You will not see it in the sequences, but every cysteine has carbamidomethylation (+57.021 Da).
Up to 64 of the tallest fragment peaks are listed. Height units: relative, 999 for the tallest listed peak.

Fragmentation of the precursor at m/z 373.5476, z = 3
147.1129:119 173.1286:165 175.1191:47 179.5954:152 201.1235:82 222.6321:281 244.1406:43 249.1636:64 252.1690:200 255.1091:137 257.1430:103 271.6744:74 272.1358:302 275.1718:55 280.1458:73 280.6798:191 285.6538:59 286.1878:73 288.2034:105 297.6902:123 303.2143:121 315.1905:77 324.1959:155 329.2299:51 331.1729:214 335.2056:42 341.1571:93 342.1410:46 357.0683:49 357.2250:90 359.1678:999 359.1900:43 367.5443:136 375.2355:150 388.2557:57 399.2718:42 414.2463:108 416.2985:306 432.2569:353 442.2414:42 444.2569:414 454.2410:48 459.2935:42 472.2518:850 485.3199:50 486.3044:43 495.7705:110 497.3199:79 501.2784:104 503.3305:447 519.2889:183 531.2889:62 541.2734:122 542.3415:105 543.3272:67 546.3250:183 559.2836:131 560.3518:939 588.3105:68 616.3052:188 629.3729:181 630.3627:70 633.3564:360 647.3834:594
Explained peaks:
y1 +K: 147.1129
y2 +R: 303.2143
y3 +L: 416.2985
y4 +S: 503.3305
y4^2: 252.1690
y5 +G: 560.3518
y5^2: 280.6798
y6 +S: 647.3834
y6^2: 324.1959
y9^3 +RSL: 335.2056
b2 +DR: 272.1358
b3 +S: 359.1678
b4 +L: 472.2518
b5 +S: 559.2836
b5^2: 280.1458
b6 +G: 616.3052
y2-NH3: 286.1878
y3-NH3: 399.2718
y4-H2O: 485.3199
y4-NH3: 486.3044
y5-H2O: 542.3415
y5-NH3: 543.3272
y5-H2O^2: 271.6744
y6-H2O: 629.3729
y6-NH3: 630.3627
y6-H2O^2: 315.1905
b2-NH3: 255.1091
b3-H2O: 341.1571
b3-NH3: 342.1410
b4-H2O: 454.2410
b5-H2O: 541.2734
a2: 244.1406
a3: 331.1729
a4: 444.2569
a5: 531.2889
a6: 588.3105
parent-H2O^3: 367.5443
internal-SL-CO: 173.1286
internal-SL: 201.1235
internal-RSL: 357.2250
internal-GSLR: 414.2463
Ranked matches:
#1 DRSLSGSLRK: 99%
PTMs: none | Molecular formula: C45H83N17O16 | Monoisotopic mass: 1117.6204 Da | Precursor error: +0.5 ppm | Share of listed intensity explained: 75% | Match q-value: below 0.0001 | Neutral mass: 1117.621 Da | Residues the ladder does not order: none

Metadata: The study covers Homo sapiens and Mus musculus. Sample details: genotype: JMJD5 catalytically dead mutant. enzyme=trypsin. Mass spectrometer: Orbitrap Fusion Lumos. Fragmentation method: HCD.